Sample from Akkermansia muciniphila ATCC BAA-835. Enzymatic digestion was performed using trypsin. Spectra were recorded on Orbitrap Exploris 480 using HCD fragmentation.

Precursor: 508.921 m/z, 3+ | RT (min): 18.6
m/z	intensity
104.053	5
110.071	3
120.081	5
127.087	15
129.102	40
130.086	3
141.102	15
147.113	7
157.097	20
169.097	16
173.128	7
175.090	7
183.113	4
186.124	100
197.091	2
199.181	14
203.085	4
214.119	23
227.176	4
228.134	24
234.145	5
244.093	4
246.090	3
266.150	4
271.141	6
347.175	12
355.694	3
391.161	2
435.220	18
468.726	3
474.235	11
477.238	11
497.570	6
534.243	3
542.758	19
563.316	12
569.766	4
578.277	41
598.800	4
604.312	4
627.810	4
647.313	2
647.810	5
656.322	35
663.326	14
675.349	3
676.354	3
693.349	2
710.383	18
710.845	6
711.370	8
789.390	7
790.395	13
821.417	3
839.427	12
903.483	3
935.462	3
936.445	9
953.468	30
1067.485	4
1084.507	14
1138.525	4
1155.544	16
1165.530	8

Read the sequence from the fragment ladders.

Precursor m/z 508.921 at 3+ works out to 1523.741 Da neutral mass.

The y-ion series, read from the C-terminus, with a start of 19.018 (water plus a proton):
y1 147.113: +128.095 = K
y2 234.145: +87.032 = S
y4 435.220: +201.075 = a gap consistent with N + S
y5 563.316: +128.096 = K
y6 710.383: +147.067 = F
y7 839.427: +129.044 = E
y8 953.468: +114.041 = N
y9 1084.507: +131.039 = M
y10 1155.544: +71.037 = A
How far from the last y ion to MH+? 369.20 = a gap that this step does not resolve

Start at 1.007 (a proton) and follow the b series from the N-terminus:
b2 214.119: +213.112 = a gap consistent with G + R, or N + V
b3 271.141: +57.022 = G

b 271.141 plus y 1155.544 differs from the neutral mass plus two protons by 99.07 = V

These steps get as far as [213.112 Da]GVAMNEFK[201.075 Da]SK, leaving the gaps open.

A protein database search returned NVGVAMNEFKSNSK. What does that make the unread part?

213.112: NV, 213.111 by calculation
201.075: SN, 201.075 by calculation
The whole peptide comes to 1523.740 Da, against 1523.741 measured.

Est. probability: 99%
Fragment matches: 104.05 M immonium | 120.08 F immonium | 129.10 y1-18 | 130.09 y1-17 | 147.11 y1 | 157.10 internal VG | 175.09 internal AM-28 | 186.12 a2 | 197.09 b2-17 | 203.09 internal AM | 214.12 b2 | 228.13 internal GVA | 234.15 y2 | 244.09 internal NE | 246.09 internal MN | 271.14 b3 | 355.69 y6^2+ | 391.16 internal NEF | 435.22 y4 | 468.73 y8-17^2+ | 477.24 y8^2+ | 534.24 y9-17^2+ | 542.76 y9^2+ | 563.32 y5 | 569.77 y10-17^2+ | 578.28 y10^2+ | 627.81 y11^2+ | 647.31 y12-18^2+ | 647.81 y12-17^2+ | 656.32 y12^2+ | 710.38 y6 | 821.42 y7-18 | 839.43 y7 | 935.46 y8-18 | 936.45 y8-17 | 953.47 y8 | 1067.49 y9-17 | 1084.51 y9 | 1138.53 y10-17 | 1155.54 y10
Probable second peptide in the scan: LLNASAVPCK [z=2] - 227.18 b2 | 347.18 y3 | 604.31 y6 | 675.35 y7 | 789.39 y8